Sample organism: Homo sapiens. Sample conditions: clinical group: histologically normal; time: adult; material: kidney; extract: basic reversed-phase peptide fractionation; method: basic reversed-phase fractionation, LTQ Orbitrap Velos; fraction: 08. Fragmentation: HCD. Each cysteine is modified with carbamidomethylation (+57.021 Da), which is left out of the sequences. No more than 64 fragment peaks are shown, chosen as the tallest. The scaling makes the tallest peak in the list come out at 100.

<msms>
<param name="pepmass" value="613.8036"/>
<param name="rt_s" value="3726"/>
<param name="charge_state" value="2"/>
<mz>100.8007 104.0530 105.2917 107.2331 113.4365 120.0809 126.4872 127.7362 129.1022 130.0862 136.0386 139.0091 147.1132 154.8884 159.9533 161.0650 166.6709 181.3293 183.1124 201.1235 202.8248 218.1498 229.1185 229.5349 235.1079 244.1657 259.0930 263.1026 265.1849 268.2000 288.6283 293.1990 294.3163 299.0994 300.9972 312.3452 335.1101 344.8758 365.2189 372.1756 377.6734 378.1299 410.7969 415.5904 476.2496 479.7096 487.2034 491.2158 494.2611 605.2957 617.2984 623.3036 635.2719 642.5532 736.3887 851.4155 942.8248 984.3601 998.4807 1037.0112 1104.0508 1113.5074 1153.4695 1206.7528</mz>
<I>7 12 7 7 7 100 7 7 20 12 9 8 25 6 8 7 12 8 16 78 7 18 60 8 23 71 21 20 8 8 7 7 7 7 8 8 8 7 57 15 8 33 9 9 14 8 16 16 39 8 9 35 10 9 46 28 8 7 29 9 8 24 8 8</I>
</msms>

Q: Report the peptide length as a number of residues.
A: 10 amino acid residues.

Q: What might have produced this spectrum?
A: IDFDIEEFAK
Match confidence: near certain

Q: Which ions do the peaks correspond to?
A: 147.1132: y1, 218.1498: y2, 365.2189: y3, 494.2611: y4, 623.3036: y5, 736.3887: y6, 851.4155: y7, 998.4807: y8, 1113.5074: y9, 229.1185: b2, 491.2158: b4, 129.1022: y1-H2O, 130.0862: y1-NH3, 476.2496: y4-H2O, 201.1235: a2, 235.1079: internal DF-CO, 259.0930: internal EE, 263.1026: internal DF, 372.1756: internal IEE, 378.1299: internal DFD, 487.2034: internal DIEE, 120.0809: immonium F

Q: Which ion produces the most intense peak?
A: Identity of m/z 120.0809: immonium F - the immonium ion of phenylalanine.

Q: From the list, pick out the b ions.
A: b2 and b4.